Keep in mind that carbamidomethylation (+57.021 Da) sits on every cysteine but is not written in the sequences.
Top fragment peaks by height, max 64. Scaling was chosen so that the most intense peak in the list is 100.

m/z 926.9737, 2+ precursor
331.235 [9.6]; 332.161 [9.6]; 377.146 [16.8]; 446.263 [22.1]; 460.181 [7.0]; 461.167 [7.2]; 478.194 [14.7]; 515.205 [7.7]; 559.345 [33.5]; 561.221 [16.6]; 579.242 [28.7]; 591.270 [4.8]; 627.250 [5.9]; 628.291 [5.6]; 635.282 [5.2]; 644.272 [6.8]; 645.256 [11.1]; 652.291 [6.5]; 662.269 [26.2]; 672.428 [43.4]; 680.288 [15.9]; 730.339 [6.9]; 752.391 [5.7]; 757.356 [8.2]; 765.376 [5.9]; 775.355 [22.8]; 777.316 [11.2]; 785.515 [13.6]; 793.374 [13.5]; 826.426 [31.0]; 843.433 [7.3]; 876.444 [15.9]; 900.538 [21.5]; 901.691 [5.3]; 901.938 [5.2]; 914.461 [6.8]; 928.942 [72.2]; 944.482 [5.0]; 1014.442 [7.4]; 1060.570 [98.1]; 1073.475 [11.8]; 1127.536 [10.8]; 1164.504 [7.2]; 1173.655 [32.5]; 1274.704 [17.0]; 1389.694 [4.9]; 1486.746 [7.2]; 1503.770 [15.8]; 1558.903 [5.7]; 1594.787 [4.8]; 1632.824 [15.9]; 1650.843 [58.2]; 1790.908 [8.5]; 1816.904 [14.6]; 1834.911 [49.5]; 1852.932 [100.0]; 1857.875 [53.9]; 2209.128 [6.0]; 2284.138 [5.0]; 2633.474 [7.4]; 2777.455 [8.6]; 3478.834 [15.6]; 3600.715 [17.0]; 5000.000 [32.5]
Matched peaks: 331.235 = y3; 446.263 = y4; 559.345 = y5; 672.428 = y6; 785.515 = y7; 900.538 = y8; 1060.570 = y9; 1173.655 = y10; 1274.704 = y11; 1503.770 = y13; 752.391 = y13++; 1650.843 = y14; 876.444 = y15++; 579.242 = b5; 680.288 = b6; 793.374 = b7; 1486.746 = y13-NH3; 1632.824 = y14-H2O; 332.161 = b3-H2O; 775.355 = b7-H2O; 652.291 = a6; 765.376 = a7; 1852.932 = prec; 377.146 = internal-FND; 478.194 = internal-TFND
Top hit: TTFNDTICDILLDAIK [very high]
PTMs: only the fixed ones | Bond coverage: 12 of 15 | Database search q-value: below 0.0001 | Measured neutral mass: 1851.933 Da | Order not fixed by the main ion series: N4-D5, A14-K16

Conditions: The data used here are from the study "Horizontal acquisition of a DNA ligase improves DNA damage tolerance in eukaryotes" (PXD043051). Sampled organism(s): Adineta vaga. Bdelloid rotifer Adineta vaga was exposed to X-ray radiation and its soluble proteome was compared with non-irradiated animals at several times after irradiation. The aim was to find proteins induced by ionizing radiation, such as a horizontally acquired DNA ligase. Experimental condition: material: whole animal soluble protein extract. The protease here was trypsin. Data were collected on timsTOF Pro.